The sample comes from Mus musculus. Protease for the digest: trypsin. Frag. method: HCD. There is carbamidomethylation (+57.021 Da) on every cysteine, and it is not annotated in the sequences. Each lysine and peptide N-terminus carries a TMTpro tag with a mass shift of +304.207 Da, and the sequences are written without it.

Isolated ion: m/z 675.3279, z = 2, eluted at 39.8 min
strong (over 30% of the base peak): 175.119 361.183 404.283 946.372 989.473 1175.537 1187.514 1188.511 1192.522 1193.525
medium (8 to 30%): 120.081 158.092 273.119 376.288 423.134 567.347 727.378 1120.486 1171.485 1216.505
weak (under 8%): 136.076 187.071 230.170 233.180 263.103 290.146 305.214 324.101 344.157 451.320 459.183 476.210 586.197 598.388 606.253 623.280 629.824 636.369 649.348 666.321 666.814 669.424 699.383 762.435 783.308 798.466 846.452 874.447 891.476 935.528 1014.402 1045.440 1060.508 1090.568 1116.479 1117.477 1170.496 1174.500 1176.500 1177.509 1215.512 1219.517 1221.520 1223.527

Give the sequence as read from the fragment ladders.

Precursor m/z 675.3279 at 2+ works out to 1348.641 Da neutral mass.

y series, read from the C-terminus, starting from water plus a proton (19.018):
y1 175.119: +156.101 = R
y2 290.146: +115.027 = D
y3 361.183: +71.037 = A
y4 476.210: +115.027 = D
y5 623.280: +147.070 = F
y6 783.308: +160.028 = C(+57.02)
y7 946.372: +163.064 = Y
Beyond the last y ion, up to the whole peptide (MH+): 403.28 = V with the terminal +304.21

b ladder (N-terminus first), start = proton (1.007):
b1 404.283: +403.276 = V with the terminal +304.21
b2 567.347: +163.064 = Y
b3 727.378: +160.031 = C(+57.02)
b4 874.447: +147.069 = F
b5 989.473: +115.026 = D
b6 1060.508: +71.035 = A
b7 1175.537: +115.029 = D
Remainder from the last b ion to MH+ minus water: 156.10 = R

The matching sequence is VYCFDADR, which has a calculated mass of 1348.641 Da.

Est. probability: 99%
Ion assignments: 175.12 y1, 361.18 y3, 989.47 b5, 1175.54 b7, 946.37 y7, 404.28 b1, 727.38 b3, 567.35 b2, 158.09 y1-NH3, 376.29 a1, 273.12 y2-NH3, 120.08 Imm-F, 423.13 CFD internal, 874.45 b4, 783.31 y6, 305.21 whole tag, 586.20 YCFD internal, 1060.51 b6, 623.28 y5, 344.16 y3-NH3, 476.21 y4, 136.08 Imm-Y, 324.10 YC internal, 666.32 parent-H2O++, 459.18 y4-NH3, 846.45 a4, 290.15 y2, 666.81 parent-NH3++, 187.07 DA internal, 699.38 a3, 606.25 y5-NH3, 263.10 FD internal